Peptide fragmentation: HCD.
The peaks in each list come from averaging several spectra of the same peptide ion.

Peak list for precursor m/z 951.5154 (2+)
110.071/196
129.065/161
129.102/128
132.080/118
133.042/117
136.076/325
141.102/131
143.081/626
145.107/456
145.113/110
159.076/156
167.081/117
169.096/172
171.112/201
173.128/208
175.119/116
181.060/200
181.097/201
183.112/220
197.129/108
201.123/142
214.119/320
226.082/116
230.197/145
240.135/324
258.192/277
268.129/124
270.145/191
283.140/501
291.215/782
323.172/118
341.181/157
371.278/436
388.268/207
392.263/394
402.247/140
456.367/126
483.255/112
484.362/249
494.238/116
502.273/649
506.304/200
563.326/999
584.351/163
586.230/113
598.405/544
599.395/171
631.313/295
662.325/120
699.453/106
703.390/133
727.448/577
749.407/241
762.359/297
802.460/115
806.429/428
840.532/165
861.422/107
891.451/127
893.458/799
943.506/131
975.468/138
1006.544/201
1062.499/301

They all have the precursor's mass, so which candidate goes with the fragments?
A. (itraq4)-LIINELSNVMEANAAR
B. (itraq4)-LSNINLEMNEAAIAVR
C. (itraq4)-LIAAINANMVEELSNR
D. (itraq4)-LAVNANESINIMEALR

(itraq4)-LIINELSNVMEANAAR, labeled A. Looking at matched b and y ions, we get 13 for A, 2 for B, 3 for C and 4 for D.

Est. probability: 0.99
Fragment assignments: 175.119 y1; 502.273 y5; 631.313 y6; 762.359 y7; 861.422 y8; 975.468 y9; 1062.499 y10; 258.192 b1; 371.278 b2; 484.362 b3; 598.405 b4; 727.448 b5; 840.532 b6; 230.197 a1; 456.367 a3; 699.453 a5; 145.107 tag ion